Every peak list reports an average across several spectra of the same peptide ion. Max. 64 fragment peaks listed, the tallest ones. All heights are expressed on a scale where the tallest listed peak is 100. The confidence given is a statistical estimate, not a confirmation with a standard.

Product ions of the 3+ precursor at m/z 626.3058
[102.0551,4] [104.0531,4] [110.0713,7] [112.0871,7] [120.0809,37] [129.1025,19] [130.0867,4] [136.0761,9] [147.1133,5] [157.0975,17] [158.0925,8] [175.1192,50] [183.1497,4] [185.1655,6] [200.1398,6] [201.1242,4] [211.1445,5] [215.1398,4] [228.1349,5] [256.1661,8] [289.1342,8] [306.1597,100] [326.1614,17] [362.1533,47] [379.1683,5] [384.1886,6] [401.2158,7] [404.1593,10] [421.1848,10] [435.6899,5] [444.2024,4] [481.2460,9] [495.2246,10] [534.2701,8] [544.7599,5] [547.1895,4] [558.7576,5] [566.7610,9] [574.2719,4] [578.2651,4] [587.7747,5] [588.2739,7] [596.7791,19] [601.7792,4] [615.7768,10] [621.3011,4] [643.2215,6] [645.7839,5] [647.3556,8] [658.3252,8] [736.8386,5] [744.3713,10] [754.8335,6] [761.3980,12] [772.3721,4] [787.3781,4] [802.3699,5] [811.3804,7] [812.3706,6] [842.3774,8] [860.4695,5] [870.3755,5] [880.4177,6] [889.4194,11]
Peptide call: VGVLSNDFFVNLLDMR plus a potassium ion in place of a proton (+37.956 Da), site not determined (prob. 0.99)
Species: Escherichia coli
Annotated peaks:
[102.0551,4](unknown) [104.0531,4](Imm-M) [110.0713,7](unknown) [112.0871,7](Imm-R-NH3) [120.0809,37](Imm-F) [129.1025,19](a2+) [130.0867,4](unknown) [136.0761,9](unknown) [147.1133,5](unknown) [157.0975,17](b2+) [158.0925,8](y1-NH3+) [175.1192,50](y1+) [183.1497,4](unknown) [185.1655,6](unknown) [200.1398,6](int NL-CO) [201.1242,4](int LS) [211.1445,5](unknown) [215.1398,4](unknown) [228.1349,5](int NL) [256.1661,8](b3+) [289.1342,8](y2-NH3+) [306.1597,100](y2+) [326.1614,17](unknown) [362.1533,47](unknown) [379.1683,5](unknown) [384.1886,6](unknown) [401.2158,7](unknown) [404.1593,10](y3-NH3+) [421.1848,10](y3+) [435.6899,5](unknown) [444.2024,4](unknown) [481.2460,9](unknown) [495.2246,10](unknown) [534.2701,8](y4+) [544.7599,5](unknown) [547.1895,4](int D[+37.9559]FFV) [558.7576,5](unknown) [566.7610,9](unknown) [574.2719,4](y14+++) [578.2651,4](unknown) [587.7747,5](unknown) [588.2739,7](unknown) [596.7791,19](unknown) [601.7792,4](unknown) [615.7768,10](unknown) [621.3011,4](unknown) [643.2215,6](unknown) [645.7839,5](y10-NH3++) [647.3556,8](y5+) [658.3252,8](unknown) [736.8386,5](unknown) [744.3713,10](y6-NH3+) [754.8335,6](y12++) [761.3980,12](y6+) [772.3721,4](unknown) [787.3781,4](unknown) [802.3699,5](y13-H2O++) [811.3804,7](y13++) [812.3706,6](unknown) [842.3774,8](a8+) [860.4695,5](y7+) [870.3755,5](b8+) [880.4177,6](y15-H2O++) [889.4194,11](y15++)

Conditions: organism=Escherichia coli. Fragmentation technique: HCD.